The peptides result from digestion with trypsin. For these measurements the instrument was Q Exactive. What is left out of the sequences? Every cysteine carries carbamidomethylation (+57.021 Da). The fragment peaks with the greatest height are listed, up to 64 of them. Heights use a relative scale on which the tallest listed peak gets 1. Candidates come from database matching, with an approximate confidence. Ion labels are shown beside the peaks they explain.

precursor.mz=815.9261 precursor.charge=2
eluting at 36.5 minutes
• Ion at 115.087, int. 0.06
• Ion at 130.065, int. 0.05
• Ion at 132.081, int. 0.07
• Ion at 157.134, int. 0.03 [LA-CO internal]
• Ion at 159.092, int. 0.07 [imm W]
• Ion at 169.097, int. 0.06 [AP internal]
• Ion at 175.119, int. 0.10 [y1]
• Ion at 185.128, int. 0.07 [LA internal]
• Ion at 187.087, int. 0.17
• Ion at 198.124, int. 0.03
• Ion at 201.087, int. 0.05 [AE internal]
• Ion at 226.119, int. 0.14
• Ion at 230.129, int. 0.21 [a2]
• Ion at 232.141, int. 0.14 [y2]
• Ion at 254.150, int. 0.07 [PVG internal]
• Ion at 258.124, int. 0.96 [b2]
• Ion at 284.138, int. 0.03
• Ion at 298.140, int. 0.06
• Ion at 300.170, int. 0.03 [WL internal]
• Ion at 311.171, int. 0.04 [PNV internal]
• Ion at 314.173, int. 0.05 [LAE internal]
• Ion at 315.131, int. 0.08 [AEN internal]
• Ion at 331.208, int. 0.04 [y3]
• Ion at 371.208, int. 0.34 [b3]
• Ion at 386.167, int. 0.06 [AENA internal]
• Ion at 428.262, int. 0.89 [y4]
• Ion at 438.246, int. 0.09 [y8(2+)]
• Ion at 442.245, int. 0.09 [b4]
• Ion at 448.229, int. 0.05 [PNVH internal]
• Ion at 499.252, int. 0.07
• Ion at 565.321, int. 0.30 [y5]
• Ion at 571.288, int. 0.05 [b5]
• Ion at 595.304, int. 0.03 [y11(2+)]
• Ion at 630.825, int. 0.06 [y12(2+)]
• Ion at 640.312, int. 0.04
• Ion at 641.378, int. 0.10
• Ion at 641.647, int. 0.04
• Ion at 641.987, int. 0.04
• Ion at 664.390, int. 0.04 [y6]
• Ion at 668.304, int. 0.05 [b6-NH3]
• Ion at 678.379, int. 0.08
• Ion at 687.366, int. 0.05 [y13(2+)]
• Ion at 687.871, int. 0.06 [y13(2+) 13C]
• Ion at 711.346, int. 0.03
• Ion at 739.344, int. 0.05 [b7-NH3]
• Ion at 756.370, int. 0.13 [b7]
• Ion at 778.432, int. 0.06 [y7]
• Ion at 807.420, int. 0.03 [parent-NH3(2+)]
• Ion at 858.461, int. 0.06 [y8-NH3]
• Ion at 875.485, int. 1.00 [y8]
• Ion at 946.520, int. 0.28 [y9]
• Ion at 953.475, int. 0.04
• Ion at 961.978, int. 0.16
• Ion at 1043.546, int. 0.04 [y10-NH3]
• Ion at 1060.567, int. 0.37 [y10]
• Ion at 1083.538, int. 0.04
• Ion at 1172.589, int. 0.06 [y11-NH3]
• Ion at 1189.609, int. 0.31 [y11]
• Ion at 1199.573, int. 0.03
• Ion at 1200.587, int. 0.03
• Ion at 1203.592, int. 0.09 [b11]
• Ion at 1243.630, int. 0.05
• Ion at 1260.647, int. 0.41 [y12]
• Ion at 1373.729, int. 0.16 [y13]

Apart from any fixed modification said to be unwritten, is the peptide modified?
No modification to report.

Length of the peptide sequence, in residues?
Number of residues: 15.

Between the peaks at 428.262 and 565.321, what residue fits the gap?
The separation is 137.059, consistent with histidine (H) at residue mass 137.059.

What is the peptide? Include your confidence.
AWLAENAPNVHPVGR
Confidence: 0.99